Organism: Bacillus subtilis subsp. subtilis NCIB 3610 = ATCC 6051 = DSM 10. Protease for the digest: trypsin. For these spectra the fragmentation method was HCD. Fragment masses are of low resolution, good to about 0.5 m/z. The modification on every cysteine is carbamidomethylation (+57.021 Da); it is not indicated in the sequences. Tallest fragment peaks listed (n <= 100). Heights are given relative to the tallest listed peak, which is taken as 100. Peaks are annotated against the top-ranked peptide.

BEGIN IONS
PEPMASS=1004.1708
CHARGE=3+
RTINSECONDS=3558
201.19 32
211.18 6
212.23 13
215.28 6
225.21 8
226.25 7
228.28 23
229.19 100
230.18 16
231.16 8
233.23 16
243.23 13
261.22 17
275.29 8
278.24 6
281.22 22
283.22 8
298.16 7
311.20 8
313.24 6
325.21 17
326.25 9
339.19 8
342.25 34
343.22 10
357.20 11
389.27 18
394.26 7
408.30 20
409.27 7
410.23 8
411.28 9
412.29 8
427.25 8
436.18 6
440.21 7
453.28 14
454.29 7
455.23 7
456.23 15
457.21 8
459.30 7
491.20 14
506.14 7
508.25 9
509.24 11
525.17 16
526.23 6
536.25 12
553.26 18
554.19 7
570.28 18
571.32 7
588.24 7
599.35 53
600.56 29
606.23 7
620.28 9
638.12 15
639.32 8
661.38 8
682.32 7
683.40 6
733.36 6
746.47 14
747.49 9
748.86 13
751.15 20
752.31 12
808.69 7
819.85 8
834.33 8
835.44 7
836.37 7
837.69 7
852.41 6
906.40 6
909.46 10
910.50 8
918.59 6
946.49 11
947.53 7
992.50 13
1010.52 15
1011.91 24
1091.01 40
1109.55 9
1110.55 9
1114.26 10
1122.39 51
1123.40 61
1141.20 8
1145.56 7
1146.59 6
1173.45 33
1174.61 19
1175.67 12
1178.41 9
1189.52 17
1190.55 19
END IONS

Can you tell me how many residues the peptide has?
Length: 25 residues.

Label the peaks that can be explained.
  201.19 a(2)
  211.18 b(2)-H2O
  229.19 b(2)
  275.29 y(2)
  342.25 b(3)
  389.27 y(3)
  456.23 b(4)
  553.26 b(5)-NH3
  554.19 b(5)-NH3 isotope
  570.28 b(5)
  571.32 b(5) isotope
  599.35 y(5)
  746.47 y(6)
  747.49 y(6) isotope
  909.46 y(7)
  918.59 y(15)^2+
  1010.52 y(8)
  1122.39 y(18)^2+
  1173.45 y(9)
  1174.61 y(9) isotope

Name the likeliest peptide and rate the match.
#1 VELNNPTPYFTELTAFYTYM[Oxidation]PINKK | 99%

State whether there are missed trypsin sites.
The chain stayed uncut after K24, which makes 1.

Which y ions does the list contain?
y2, y3, y5, y6, y7, y8, y9, y15 and y18.

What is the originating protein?
Oligopeptide ABC transporter periplasmic oligopeptide-binding protein OppA (oppA, A0A165B611), residues 172 to 196.